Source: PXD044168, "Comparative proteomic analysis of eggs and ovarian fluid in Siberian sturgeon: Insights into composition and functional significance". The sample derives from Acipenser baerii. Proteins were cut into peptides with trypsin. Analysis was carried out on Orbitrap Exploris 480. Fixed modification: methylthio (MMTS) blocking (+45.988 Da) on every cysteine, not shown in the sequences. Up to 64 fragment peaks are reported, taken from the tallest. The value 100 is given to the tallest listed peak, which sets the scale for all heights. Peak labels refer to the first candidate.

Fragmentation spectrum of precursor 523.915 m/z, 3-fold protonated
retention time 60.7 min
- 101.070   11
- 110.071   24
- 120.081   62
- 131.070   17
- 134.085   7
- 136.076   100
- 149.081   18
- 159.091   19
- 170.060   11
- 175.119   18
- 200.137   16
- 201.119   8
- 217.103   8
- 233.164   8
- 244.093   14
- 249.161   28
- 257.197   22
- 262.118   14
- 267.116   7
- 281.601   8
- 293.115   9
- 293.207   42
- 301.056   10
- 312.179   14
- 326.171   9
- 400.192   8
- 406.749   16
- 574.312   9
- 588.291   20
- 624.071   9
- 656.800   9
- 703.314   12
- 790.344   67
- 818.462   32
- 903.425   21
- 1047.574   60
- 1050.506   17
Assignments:
* 175.119 = y1
* 312.179 = y2
* 588.291 = y4
* 703.314 = y5
* 790.344 = y6
* 903.425 = y7
* 1050.506 = y8
* 249.161 = a2
* 244.093 = internal EN
* 262.118 = internal NF
* 293.115 = internal YE
* 110.071 = imm(H)
* 120.081 = imm(F)
* 136.076 = imm(Y)
Potential peptides: {"LYENFLSDFEHR": "50%", "LYENFISDFEHR": "50%"}
Neutral mass: 1568.723 Da